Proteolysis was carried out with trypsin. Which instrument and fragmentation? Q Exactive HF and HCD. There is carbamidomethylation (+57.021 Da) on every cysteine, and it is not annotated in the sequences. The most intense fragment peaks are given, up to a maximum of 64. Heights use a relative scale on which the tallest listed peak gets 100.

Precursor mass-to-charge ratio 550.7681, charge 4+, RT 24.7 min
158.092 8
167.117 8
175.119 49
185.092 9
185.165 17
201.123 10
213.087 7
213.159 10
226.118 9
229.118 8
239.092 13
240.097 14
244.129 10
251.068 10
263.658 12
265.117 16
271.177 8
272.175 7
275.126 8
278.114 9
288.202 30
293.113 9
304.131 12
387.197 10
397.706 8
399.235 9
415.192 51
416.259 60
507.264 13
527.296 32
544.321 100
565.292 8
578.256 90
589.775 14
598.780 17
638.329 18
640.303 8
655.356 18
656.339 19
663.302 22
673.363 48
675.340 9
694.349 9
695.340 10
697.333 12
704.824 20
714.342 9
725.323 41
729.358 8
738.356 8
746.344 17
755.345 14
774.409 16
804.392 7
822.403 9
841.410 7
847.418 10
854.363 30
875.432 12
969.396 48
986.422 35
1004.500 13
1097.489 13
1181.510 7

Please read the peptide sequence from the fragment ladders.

Precursor m/z = 550.7681, charge = 4+, neutral mass = 2199.043 Da.

From a start of water plus a proton (19.018), the y ions read from the C-terminal end:
y1 175.119: +156.101 = R
y2 288.202: +113.083 = L/I
y3 416.259: +128.057 = Q
y4 544.321: +128.062 = Q
y5 673.363: +129.042 = E
y6 774.409: +101.046 = T
y8 1004.500: +230.091 = a mass that would fit E + T, or M + V
The gap from the last y ion to the whole peptide (MH+) is 1195.55, which corresponds to unidentified residues

From a start of one proton (1.007), the b ions read from the N-terminal end:
b 415.192: +414.185 = unidentified residues
b 578.256: +163.064 = Y
b 725.323: +147.067 = F
b 854.363: +129.040 = E
b 969.396: +115.033 = D
b 1097.489: +128.093 = K

Across the two ladders, b 1097.489 to the complement of y 1004.500: 99.07 = V

From these steps alone: (414.185 Da)YFEDKV(230.091 Da)TEQQLR. I and L are not distinguished.

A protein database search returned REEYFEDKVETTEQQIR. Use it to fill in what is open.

- REE: calculated 414.186, observed 414.185
- ET: calculated 230.090, observed 230.091
Peptide mass: 2199.044 Da (calculated).

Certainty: 0.99
Peak annotations: 158.092 [y(1)-NH3]; 175.119 [y(1)]; 201.123 [internal VE-CO]; 229.118 [internal VE]; 244.129 [internal DK]; 265.117 [internal EY-CO]; 271.177 [y(2)-NH3]; 288.202 [y(2)]; 293.113 [internal EY]; 387.197 [a(3)]; 399.235 [y(3)-NH3]; 415.192 [b(3)]; 416.259 [y(3)]; 527.296 [y(4)-NH3]; 544.321 [y(4)]; 578.256 [b(4)]; 589.775 [b(9)-H2O^2+]; 598.780 [b(9)^2+]; 655.356 [y(5)-H2O]; 656.339 [y(5)-NH3]; 663.302 [b(10)^2+]; 673.363 [y(5)]; 697.333 [a(5)]; 704.824 [b(11)-H2O^2+]; 725.323 [b(5)]; 729.358 [y(12)-H2O^2+]; 755.345 [b(12)-H2O^2+]; 774.409 [y(6)]; 854.363 [b(6)]; 969.396 [b(7)]; 1004.500 [y(8)]; 1097.489 [b(8)]